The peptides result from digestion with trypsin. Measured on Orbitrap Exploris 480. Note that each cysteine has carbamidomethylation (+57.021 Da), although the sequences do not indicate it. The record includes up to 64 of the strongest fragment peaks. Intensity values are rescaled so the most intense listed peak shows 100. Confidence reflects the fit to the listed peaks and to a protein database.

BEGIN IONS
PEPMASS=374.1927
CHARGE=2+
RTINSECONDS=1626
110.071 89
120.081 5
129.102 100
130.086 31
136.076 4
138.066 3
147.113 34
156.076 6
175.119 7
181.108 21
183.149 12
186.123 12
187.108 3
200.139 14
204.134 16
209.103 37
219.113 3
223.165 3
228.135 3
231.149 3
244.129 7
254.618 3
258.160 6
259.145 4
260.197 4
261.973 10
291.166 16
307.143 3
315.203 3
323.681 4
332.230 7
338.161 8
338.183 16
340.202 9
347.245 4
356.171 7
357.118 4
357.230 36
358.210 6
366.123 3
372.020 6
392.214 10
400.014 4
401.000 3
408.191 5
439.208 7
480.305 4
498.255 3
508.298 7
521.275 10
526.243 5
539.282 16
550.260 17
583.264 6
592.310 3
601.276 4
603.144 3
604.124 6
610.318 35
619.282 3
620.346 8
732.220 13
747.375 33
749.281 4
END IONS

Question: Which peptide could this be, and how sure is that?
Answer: HAFTSGK [99%]

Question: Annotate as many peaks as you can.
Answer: 110.07 (Imm-H), 120.08 (Imm-F), 129.10 (y1-H2O), 130.09 (y1-NH3), 147.11 (y1), 181.11 (a2), 186.12 (y2-H2O), 187.11 (y2-NH3), 204.13 (y2), 209.10 (b2), 219.11 (int AF), 291.17 (y3), 338.16 (b3-H2O), 356.17 (b3), 392.21 (y4), 439.21 (b4-H2O), 521.28 (y5-H2O), 526.24 (b5-H2O), 539.28 (y5), 583.26 (b6-H2O), 592.31 (y6-H2O), 601.28 (b6), 610.32 (y6), 747.38 (precursor)